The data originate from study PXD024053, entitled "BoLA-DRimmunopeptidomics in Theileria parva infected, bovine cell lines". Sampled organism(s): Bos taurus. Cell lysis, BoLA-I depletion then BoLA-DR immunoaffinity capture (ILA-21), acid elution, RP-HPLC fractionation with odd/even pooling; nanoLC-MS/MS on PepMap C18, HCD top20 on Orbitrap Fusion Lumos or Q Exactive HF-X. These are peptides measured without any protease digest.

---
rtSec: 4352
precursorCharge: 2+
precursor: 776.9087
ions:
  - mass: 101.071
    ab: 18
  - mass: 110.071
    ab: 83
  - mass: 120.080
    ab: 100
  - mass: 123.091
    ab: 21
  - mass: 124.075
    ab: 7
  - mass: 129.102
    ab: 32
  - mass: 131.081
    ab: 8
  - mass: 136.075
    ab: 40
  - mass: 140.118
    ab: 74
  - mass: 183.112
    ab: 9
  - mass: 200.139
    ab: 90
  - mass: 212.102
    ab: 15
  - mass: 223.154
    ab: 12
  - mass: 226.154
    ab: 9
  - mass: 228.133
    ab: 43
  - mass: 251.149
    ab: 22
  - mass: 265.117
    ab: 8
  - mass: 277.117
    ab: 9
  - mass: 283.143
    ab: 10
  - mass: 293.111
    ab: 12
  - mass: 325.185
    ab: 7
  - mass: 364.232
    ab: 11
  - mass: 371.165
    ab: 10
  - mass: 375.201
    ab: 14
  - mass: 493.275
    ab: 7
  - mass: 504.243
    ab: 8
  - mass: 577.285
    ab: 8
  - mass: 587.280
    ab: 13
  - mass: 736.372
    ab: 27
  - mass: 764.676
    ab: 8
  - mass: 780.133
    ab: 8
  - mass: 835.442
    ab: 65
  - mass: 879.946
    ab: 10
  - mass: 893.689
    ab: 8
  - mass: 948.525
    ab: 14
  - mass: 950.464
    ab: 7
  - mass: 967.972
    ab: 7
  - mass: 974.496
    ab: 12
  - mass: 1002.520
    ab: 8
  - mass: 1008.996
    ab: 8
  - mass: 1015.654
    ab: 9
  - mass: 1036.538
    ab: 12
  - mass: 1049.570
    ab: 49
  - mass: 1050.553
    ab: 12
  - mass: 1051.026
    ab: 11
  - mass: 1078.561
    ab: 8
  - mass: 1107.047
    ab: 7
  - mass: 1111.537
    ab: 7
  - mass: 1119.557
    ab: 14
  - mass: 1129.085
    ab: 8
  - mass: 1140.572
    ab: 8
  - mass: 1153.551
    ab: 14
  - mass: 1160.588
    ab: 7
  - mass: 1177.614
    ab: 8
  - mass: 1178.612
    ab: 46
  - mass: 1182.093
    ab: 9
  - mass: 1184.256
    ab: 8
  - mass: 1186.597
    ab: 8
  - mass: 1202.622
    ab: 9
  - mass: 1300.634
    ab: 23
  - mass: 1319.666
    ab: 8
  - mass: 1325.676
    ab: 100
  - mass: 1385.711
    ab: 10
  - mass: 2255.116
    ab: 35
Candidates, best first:
1. NIFETIVNNRVFS (secure, 99%)
PTMs: none; Calculated monoisotopic mass: 1551.8045 Da; From protein: G protein subunit alpha 13 (GNA13, G5E6P3); Protein's organism: Bos taurus; Measured neutral mass: 1551.803 Da; Order taken from the database: N1-I2, N8-S13
Matched peaks:
- y6, 736.372
- y7, 835.442
- y8, 948.525
- y9, 1049.570
- y10, 1178.612
- y11, 1325.676
- b2, 228.133
- b3, 375.201
- b4, 504.243
- b5-18, 587.280
- a2, 200.139
- internal-FE, 277.117
- F immonium, 120.080